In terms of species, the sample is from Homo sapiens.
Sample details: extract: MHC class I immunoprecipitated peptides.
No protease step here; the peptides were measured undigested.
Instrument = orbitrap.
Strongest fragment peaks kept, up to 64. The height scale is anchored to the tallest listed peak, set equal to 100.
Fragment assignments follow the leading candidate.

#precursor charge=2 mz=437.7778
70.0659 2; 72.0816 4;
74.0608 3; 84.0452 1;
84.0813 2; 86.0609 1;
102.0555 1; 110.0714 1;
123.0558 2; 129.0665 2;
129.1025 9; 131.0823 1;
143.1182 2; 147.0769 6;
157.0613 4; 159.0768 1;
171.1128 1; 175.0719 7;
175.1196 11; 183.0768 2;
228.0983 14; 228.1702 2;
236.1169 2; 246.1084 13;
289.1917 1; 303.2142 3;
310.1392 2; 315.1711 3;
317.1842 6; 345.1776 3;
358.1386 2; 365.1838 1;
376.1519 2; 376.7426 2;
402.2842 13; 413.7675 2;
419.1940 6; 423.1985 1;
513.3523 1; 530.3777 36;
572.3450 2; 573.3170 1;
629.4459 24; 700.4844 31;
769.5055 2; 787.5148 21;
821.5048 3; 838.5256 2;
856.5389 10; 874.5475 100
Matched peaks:
- prec, 874.55
- y4, 530.38
- y6, 700.48
- y5, 629.45
- y7, 787.51
- b3-H2O, 228.10
- b3, 246.11
- y3, 402.28
- y1, 175.12
- b2, 175.07
- a2, 147.08
- a4, 317.18
- imm. V, 72.08
- b2-H2O, 157.06
- y2, 303.21
- b4, 345.18
- int(AV-CO), 143.12
- y7-H2O, 769.51
- b6, 572.35
- imm. K-NH3, 84.08
- int(VK), 228.17
- int(SA), 159.08
- y4-NH3, 513.35
- int(SA-CO), 131.08
- int(AV), 171.11
Best match: SSAVKVKR
Conf.: 99%
Modified residues: none
Chemical formula: C37H71N13O11
Mass error: +1.7 ppm
Bonds covered: 7 of 7
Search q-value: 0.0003
Species: Homo sapiens
Observed mass: 873.541 Da
Order not shown by the fragments: none